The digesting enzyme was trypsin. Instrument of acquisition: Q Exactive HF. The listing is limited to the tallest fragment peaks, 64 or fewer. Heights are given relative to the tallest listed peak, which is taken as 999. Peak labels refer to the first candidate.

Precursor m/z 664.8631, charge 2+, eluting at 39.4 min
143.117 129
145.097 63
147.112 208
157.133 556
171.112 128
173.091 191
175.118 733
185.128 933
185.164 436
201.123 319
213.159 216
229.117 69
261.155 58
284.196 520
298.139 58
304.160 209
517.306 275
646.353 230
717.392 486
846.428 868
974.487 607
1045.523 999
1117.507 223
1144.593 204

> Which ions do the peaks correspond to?
- y1 +R, 175.118
- y5, 517.306
- y6 +E, 646.353
- y7 +A, 717.392
- y8 +E, 846.428
- y9 +Q, 974.487
- y10 +A, 1045.523
- y11 +V, 1144.593
- b2 +AL, 185.128
- b3 +V, 284.196
- a2, 157.133
- internal VA-CO, 143.117
- internal VA, 171.112
- internal LV-CO, 185.164
- internal SL, 201.123
- internal LV, 213.159

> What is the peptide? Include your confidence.
ALVAQEAESLAAR (confidence 99%)

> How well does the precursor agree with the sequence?
The calculated value is m/z 664.8621, and the resulting error is +1.6 ppm.

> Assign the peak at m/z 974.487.
Identity of m/z 974.487: y9 - the last 9 residues (QEAESLAAR), charge 1+.

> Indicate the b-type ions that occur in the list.
b2 and b3.